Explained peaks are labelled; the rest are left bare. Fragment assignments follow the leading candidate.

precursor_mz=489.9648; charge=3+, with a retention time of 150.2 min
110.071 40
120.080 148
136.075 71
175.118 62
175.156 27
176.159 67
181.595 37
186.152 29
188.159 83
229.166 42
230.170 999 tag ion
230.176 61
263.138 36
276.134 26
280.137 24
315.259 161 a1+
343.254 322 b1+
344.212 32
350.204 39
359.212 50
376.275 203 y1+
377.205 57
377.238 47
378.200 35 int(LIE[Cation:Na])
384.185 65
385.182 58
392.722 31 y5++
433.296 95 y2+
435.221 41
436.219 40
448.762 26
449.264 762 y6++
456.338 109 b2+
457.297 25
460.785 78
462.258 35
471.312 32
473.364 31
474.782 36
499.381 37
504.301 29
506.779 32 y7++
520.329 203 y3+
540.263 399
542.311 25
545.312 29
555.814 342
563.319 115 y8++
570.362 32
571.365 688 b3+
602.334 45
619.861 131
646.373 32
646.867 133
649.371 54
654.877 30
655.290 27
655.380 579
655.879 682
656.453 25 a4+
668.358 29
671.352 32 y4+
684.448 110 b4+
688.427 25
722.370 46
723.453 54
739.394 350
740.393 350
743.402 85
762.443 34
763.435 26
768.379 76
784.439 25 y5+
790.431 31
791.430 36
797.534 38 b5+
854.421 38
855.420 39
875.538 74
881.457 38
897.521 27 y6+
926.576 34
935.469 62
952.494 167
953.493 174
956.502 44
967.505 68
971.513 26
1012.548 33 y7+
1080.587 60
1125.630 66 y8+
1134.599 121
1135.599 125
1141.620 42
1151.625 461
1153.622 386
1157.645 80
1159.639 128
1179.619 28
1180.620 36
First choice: [TMT6plex]-ILDLIESGK[TMT6plex], carrying a sodium ion in place of a proton (+21.982 Da) at an undetermined site
Probability: 90%
Neutral mass: 1466.873 Da

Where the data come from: The sample was taken from Sus scrofa domesticus. Sample conditions: material: lung tissue; tmt mix: control and hydrogen sulfide inhalation lung samples; fraction: fraction 4. The digest was prepared with trypsin. Fragmentation by HCD; spectra measured on Orbitrap Fusion Lumos.